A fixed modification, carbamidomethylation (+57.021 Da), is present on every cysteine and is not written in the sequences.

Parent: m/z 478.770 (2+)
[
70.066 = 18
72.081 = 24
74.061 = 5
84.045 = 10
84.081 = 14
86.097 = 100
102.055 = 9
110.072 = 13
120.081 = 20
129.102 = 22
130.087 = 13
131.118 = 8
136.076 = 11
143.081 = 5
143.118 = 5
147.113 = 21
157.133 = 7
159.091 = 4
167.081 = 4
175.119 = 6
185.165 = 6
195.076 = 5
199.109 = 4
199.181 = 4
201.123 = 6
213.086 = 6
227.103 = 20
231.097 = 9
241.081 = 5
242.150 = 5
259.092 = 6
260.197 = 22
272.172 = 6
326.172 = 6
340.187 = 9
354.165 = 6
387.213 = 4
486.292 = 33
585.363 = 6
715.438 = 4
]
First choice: EEIVPELK, probability 0.98
Monoisotopic mass: 955.5226 Da
Intensity explained: 73%
Backbone bonds with an ion: 5 of 7
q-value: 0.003
Measured neutral mass: 955.525 Da
Interpreted peaks: 70.066 immonium P | 72.081 immonium V | 84.045 immonium E-H2O | 84.081 immonium K-NH3 | 86.097 immonium L/I | 102.055 a1 | 129.102 y1-H2O | 130.087 y1-NH3 | 147.113 y1 | 199.109 int(PE-CO) | 227.103 int(PE) | 231.097 a2 | 241.081 b2-H2O | 259.092 b2 | 260.197 y2 | 326.172 int(VPE) | 340.187 int(PEL) | 354.165 b3-H2O | 486.292 y4 | 585.363 y5

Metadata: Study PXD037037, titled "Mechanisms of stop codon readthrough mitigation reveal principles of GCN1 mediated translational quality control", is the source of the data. The study covers Caenorhabditis elegans and Homo sapiens. Digested with trypsin. Recorded with HCD fragmentation (instrument: Q Exactive HF).